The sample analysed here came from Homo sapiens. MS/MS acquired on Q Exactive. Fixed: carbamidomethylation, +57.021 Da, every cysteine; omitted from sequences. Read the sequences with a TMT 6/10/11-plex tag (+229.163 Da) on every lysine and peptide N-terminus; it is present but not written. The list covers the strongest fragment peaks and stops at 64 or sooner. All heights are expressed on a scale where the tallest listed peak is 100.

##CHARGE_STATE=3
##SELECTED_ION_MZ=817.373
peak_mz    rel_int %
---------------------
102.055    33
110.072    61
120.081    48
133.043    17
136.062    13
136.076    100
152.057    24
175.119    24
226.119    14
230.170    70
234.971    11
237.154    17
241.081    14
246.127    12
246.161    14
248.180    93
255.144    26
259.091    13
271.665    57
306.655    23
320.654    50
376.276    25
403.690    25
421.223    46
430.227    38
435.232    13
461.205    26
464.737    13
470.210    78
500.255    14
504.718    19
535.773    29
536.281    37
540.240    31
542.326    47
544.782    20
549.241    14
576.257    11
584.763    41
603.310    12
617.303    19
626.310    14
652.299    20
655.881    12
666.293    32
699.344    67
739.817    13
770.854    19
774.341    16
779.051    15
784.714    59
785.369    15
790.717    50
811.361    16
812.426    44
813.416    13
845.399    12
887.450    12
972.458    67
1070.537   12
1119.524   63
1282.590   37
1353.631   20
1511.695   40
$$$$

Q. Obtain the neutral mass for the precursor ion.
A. Neutral mass: 2449.097 Da; formula: (m/z − 1.00728) × 3.

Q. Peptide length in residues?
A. It contains 18 residues.

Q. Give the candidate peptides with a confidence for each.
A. SRS(+79.97)PSDSAAYFCIYTYPR
Conf.: probable

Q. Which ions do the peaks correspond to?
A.
m/z 175.119: y1
m/z 435.232: y3
m/z 536.281: y4
m/z 699.344: y5
m/z 812.426: y6
m/z 972.458: y7
m/z 1119.524: y8
m/z 1282.590: y9
m/z 1353.631: y10
m/z 1511.695: y12
m/z 237.154: b2²⁺
m/z 320.654: b3²⁺
m/z 470.210: b6²⁺
m/z 549.241: b8²⁺
m/z 584.763: b9²⁺
m/z 666.293: b10²⁺
m/z 255.144: y2-NH3
m/z 542.326: b3-H3PO4
m/z 271.665: b3-H3PO4²⁺
m/z 403.690: b5-H2O²⁺
m/z 421.223: b6-H3PO4²⁺
m/z 461.205: b6-H2O²⁺
m/z 464.737: b7-H3PO4²⁺
m/z 504.718: b7-H2O²⁺
m/z 500.255: b8-H3PO4²⁺
m/z 540.240: b8-H2O²⁺
m/z 1070.537: b9-H3PO4
m/z 535.773: b9-H3PO4²⁺
m/z 617.303: b10-H3PO4²⁺
m/z 770.854: b12-H3PO4²⁺
m/z 784.714: precursor-H3PO4³⁺
m/z 811.361: precursor-H2O³⁺
m/z 120.081: Imm-F
m/z 133.043: Imm-C(cam)
m/z 136.076: Imm-Y
m/z 230.170: cleaved tag
m/z 813.416: y6 13C

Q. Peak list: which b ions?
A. b2, b3, b6, b8, b9 and b10.

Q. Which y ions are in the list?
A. y1, y3, y4, y5, y6, y7, y8, y9, y10 and y12.

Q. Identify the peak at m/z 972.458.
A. It is y7 at m/z 972.458: the last 7 residues (CIYTYPR), charge 1+.